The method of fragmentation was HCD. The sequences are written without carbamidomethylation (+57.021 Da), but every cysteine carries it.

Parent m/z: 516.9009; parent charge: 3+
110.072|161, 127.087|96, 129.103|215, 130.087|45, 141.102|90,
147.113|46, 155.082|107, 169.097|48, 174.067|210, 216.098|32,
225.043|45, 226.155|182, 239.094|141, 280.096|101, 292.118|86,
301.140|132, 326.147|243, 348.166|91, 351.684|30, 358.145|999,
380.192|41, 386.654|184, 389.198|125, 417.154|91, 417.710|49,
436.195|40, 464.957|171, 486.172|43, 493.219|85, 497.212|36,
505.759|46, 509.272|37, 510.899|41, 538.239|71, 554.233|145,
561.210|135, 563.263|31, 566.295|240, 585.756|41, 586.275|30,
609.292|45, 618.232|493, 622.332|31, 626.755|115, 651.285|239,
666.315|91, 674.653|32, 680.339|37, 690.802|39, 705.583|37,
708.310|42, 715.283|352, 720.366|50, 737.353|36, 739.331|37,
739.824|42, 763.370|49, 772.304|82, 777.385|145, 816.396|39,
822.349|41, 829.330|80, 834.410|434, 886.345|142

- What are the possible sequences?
  APKPDGPGGGPGGSHM[Oxidation]GG [0.99]

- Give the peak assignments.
  280.096,y3 +M[Oxidation]GG
417.154,y4 +H
561.210,y6 +GS
618.232,y7 +G
715.283,y8 +P
358.145,y8²⁺
772.304,y9 +G
386.654,y9²⁺
829.330,y10 +G
886.345,y11 +G
626.755,y15²⁺
690.802,y16²⁺ +K
739.331,y17²⁺ +P
493.219,y17³⁺
169.097,b2 +AP
509.272,b5 +KPD
566.295,b6 +G
720.366,b8 +PG
777.385,b9 +G
389.198,b9²⁺
834.410,b10 +G
417.710,b10²⁺
216.098,y3-CH4SO
486.172,y5-H2O
497.212,y6-CH4SO
554.233,y7-CH4SO
651.285,y8-CH4SO
326.147,y8-CH4SO²⁺
708.310,y9-CH4SO
822.349,y11-CH4SO
351.684,b8-H2O²⁺
380.192,b9-H2O²⁺
816.396,b10-H2O
141.102,a2
510.899,precursor-H2O³⁺
127.087,internal GP-CO
155.082,internal GP
226.155,internal PK
436.195,internal PGGSH
110.072,immonium H